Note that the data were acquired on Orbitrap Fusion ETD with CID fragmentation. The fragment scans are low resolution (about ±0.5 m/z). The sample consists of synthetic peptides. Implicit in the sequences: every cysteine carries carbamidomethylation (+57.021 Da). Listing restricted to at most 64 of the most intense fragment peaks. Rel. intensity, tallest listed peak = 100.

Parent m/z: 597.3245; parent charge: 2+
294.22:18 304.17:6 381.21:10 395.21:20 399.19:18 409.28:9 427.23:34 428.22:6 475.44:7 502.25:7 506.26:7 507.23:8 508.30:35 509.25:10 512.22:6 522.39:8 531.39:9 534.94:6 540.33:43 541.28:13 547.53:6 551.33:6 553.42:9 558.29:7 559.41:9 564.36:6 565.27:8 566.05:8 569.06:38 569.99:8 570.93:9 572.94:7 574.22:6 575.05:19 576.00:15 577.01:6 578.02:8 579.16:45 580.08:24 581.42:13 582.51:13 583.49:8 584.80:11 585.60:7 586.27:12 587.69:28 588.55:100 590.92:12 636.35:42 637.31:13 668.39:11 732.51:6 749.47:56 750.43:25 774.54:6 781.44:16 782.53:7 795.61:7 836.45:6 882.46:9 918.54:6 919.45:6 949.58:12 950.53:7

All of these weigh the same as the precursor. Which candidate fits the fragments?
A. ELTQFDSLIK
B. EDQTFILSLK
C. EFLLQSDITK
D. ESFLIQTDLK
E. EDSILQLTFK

Choose E, EDSILQLTFK.

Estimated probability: 99%
Ions assigned:
y2	294.22
a3	304.17
y3	395.21
b4-H2O	427.23
b4-H2O iso1	428.22
y8++	475.44
y4	508.30
y4 iso1	509.25
b5-H2O	540.33
b5-H2O iso1	541.28
b5	558.29
precursor-H2O++	588.55
y5	636.35
y5 iso1	637.31
b6-H2O	668.39
y6-NH3	732.51
y6	749.47
y6 iso1	750.43
b7-H2O	781.44
b8-H2O	882.46
y8	949.58
y8 iso1	950.53